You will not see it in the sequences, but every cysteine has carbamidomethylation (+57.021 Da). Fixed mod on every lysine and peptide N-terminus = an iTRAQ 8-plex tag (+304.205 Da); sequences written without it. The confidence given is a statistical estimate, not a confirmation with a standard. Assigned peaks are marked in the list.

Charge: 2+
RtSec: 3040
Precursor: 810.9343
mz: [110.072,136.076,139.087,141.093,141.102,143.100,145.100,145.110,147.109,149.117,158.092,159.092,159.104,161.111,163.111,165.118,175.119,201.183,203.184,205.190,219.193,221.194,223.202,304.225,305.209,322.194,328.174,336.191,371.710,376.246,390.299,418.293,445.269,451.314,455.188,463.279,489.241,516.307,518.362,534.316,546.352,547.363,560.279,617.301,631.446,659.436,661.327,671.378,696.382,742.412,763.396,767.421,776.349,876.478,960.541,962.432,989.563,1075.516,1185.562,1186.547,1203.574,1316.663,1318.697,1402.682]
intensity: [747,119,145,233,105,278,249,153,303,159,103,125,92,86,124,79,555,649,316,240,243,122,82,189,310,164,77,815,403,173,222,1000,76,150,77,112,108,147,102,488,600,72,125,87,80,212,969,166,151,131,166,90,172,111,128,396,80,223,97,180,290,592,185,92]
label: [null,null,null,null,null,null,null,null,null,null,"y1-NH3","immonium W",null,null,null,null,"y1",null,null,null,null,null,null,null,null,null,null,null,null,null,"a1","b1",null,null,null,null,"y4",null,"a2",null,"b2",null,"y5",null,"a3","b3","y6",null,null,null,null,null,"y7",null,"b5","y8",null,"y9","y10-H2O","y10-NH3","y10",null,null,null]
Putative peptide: LQIWDTAGQER (moderate); or LQLWDTAGQER (very low)
The I/L forms fit the peaks equally well.
Neutral mass: 1619.854 Da

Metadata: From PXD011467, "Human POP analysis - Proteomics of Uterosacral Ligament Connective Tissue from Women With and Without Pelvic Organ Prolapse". The origin of the sample is Homo sapiens. The peptides result from digestion with trypsin. Measured on Q Exactive.